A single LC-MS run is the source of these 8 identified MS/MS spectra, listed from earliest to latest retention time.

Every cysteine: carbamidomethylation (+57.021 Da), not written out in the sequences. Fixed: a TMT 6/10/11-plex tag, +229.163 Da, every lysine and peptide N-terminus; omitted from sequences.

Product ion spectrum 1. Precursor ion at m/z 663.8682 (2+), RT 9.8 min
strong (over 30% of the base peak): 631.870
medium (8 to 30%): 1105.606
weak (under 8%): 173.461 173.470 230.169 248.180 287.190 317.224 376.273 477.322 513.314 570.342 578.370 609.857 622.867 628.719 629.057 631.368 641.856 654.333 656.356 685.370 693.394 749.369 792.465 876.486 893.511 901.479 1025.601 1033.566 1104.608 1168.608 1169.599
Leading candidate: GM[Oxidation]TVDTTK
Estimated confidence: 90%
Other candidates: none found
Peak labels: p-CH4SO²⁺ = 631.870; tag ion = 230.169; y3 = 578.370; b5-CH4SO = 685.370; y5 = 792.465; y1 = 376.273; y4 = 693.394; y6 = 893.511; b5 = 749.369; y6-NH3 = 876.486; y2 = 477.322; b4-CH4SO = 570.342; b1 = 287.190

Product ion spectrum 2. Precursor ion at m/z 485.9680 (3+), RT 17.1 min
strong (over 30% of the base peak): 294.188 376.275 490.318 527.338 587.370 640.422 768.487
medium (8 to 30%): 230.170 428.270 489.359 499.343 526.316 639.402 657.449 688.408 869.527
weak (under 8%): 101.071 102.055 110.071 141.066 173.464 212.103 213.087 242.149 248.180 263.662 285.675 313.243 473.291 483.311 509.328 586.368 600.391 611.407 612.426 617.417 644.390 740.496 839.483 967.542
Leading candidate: PTVLQTPNK
Estimated confidence: 99%
Other candidates: none found
Peak labels: y3 = 587.370; b3 = 527.338; b4 = 640.422; y1 = 376.275; y2 = 490.318; b5 = 768.487; y3²⁺ = 294.188; tag ion = 230.170; b2 = 428.270; a3 = 499.343; b6 = 869.527; Imm-Q = 101.071; b3-H2O = 509.328; y2-NH3 = 473.291; a4 = 612.426; LQ internal = 242.149; PN internal = 212.103; y3-NH3²⁺ = 285.675

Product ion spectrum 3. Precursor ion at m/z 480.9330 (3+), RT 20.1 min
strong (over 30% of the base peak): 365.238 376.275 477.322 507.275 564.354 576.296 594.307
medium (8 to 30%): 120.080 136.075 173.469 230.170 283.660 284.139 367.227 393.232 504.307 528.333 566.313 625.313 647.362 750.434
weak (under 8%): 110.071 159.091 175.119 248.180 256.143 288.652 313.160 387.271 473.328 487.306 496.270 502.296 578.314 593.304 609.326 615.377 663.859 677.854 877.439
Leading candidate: YNSPWSTK
Estimated confidence: 99%
Other candidates: none found
Peak labels: b3 = 594.307; y3 = 564.354; y1 = 376.275; b3-H2O = 576.296; y2 = 477.322; b2 = 507.275; a1 = 365.238; a3 = 566.313; tag ion = 230.170; y4 = 750.434; b1 = 393.232; Imm-Y = 136.075; PW internal = 284.139; Imm-W = 159.091; b5 = 877.439; PW-CO internal = 256.143

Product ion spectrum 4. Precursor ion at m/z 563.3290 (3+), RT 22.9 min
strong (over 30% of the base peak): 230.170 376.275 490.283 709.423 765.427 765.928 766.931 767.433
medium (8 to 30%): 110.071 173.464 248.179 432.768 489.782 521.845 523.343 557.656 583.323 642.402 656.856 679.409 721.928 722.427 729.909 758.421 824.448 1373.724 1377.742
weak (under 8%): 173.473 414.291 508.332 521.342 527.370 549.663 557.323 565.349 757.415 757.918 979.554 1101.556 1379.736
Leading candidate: KYNDWFK
Estimated confidence: 99%
Other candidates: none found
Peak labels: b4²⁺ = 490.283; y3 = 709.423; tag ion = 230.170; y1 = 376.275; y2 = 523.343; p-NH3³⁺ = 557.656; b5²⁺ = 583.323; y4 = 824.448; b6²⁺ = 656.856; b3²⁺ = 432.768; b4 = 979.554; p-H2O³⁺ = 557.323; y6 = 1101.556

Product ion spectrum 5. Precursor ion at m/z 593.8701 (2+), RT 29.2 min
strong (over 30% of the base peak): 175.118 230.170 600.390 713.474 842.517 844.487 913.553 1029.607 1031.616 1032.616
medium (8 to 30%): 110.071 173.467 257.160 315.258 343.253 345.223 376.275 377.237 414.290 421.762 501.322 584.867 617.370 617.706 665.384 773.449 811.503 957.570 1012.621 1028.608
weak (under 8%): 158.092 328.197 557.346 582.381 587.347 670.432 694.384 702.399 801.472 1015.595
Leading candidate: LASVLEAVR
Estimated confidence: 99%
Other candidates: none found
Peak labels: y8 = 844.487; b6 = 842.517; tag ion = 230.170; y1 = 175.118; b7 = 913.553; b4 = 600.390; b5 = 713.474; y3 = 345.223; b1 = 343.253; y7 = 773.449; b8 = 1012.621; a1 = 315.258; b3 = 501.322; y2-NH3 = 257.160; b2 = 414.290; p-H2O²⁺ = 584.867; y5 = 587.347; y1-NH3 = 158.092; y3-NH3 = 328.197; b4-H2O = 582.381

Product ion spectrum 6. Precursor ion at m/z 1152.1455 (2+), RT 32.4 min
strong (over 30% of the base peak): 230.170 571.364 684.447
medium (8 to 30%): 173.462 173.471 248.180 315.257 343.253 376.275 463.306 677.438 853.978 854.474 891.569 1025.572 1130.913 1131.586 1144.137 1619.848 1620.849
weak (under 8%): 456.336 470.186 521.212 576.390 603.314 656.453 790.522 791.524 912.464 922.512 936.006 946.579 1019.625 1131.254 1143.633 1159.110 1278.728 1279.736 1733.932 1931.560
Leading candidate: LLDIPEDQMQTLTISK
Estimated confidence: 99%
Other candidates: none found
Peak labels: b3 = 571.364; tag ion = 230.170; b4 = 684.447; y2 = 463.306; b1 = 343.253; y4 = 677.438; y1 = 376.275; b7 = 1025.572; y12 = 1619.848; y6 = 891.569; a1 = 315.257; p-NH3²⁺ isotope = 1144.137; b2 = 456.336; y9 isotope = 1279.736; y3 = 576.390; a4 = 656.453; p-NH3²⁺ = 1143.633; y9 = 1278.728; y7 = 1019.625; PEDQ internal = 470.186; y5 = 790.522

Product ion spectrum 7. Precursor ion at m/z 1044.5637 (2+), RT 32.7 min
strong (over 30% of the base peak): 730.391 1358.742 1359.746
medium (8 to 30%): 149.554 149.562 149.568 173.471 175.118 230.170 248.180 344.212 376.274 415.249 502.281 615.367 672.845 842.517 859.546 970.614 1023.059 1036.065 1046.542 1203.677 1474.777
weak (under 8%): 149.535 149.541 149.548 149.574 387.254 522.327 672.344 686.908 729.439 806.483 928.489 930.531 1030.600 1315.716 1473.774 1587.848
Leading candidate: NASLDPTMVNALLTTAAR
Estimated confidence: 90%
Other candidates: none found
Peak labels: b5 = 730.391; y13 = 1358.742; tag ion = 230.170; b1 = 344.212; b3 = 502.281; b2 = 415.249; y1 = 175.118; b4 = 615.367; a2 = 387.254; y9 = 930.531; b7 = 928.489; y14 = 1473.774

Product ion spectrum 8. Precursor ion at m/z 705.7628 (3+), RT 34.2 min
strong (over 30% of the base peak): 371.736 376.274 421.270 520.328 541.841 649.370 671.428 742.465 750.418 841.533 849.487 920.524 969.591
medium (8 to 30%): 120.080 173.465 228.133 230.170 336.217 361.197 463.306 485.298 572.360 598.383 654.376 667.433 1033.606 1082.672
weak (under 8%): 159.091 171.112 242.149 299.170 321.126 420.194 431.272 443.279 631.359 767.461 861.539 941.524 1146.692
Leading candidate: TAGLVAVQILAVTEGSK
Estimated confidence: 99%
Other candidates: none found
Peak labels: b6 = 742.465; y3 = 520.328; y5 = 750.418; b8 = 969.591; b7 = 841.533; b5 = 671.428; y4 = 649.370; y7 = 920.524; y6 = 849.487; y1 = 376.274; y2 = 463.306; b9 = 1082.672; b4 = 572.360; tag ion = 230.170; y8 = 1033.606; VQ internal = 228.133; AVQ internal = 299.170; QI internal = 242.149; y4-H2O = 631.359; GL internal = 171.112; y9 = 1146.692

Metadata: Taxon: Thermochaetoides thermophila. Sample conditions: strain: CGMCC 3.17990; material: mycelium; medium: CCM medium; time: 3 days growth; temperature: 30, 50 and 55 °C mixed in one TMT set; fraction: 3. Protease: trypsin. Spectra were acquired by HCD fragmentation; the instrument was Q Exactive Plus.